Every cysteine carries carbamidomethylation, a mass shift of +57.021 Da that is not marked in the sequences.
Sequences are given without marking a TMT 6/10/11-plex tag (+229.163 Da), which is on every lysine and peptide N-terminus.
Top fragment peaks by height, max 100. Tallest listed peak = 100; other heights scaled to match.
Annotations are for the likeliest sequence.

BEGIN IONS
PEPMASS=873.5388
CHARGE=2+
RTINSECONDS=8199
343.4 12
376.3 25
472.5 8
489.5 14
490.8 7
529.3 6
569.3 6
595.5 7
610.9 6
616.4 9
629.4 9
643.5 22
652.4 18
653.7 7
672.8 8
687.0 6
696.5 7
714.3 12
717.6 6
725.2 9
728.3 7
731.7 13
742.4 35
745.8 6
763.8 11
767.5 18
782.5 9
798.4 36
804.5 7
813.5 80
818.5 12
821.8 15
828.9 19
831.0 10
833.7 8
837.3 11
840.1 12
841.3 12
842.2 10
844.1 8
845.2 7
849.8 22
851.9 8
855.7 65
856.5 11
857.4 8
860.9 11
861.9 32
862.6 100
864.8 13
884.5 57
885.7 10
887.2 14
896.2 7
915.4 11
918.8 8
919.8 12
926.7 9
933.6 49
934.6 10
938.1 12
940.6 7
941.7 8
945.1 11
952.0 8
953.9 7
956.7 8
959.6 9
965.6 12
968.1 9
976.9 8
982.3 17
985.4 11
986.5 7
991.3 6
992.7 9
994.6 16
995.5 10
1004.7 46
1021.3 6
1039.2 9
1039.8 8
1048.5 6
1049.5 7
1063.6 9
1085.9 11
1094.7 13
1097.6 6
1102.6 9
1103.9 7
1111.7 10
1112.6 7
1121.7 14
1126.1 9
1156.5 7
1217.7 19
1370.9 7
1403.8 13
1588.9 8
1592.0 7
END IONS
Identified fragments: 376.3 -> y1, 489.5 -> y2, 652.4 -> y3, 862.6 -> y5, 933.6 -> y6, 1004.7 -> y7, 1217.7 -> y9, 1403.8 -> y10, 343.4 -> b1, 529.3 -> b2, 643.5 -> b3, 742.4 -> b4, 813.5 -> b5, 884.5 -> b6, 1094.7 -> b8, 1370.9 -> b10, 864.8 -> parent-H2O++, 885.7 -> b6 13C, 934.6 -> y6 13C
Peptide: LWNVAAPLYLK (secure, 99%)
Modified residues: only the fixed ones; Monoisotopic mass: 1745.0646 Da; Precursor mass error: -0.9 ppm; Cleavages seen: 9 of 10; Order not fixed by the main ion series: P7-L8

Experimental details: Source species: Homo sapiens. Recorded for this sample: fraction: 17. The digesting enzyme was trypsin. Setup: Orbitrap Fusion Lumos, CID. Fragment tolerance: 0.5 m/z.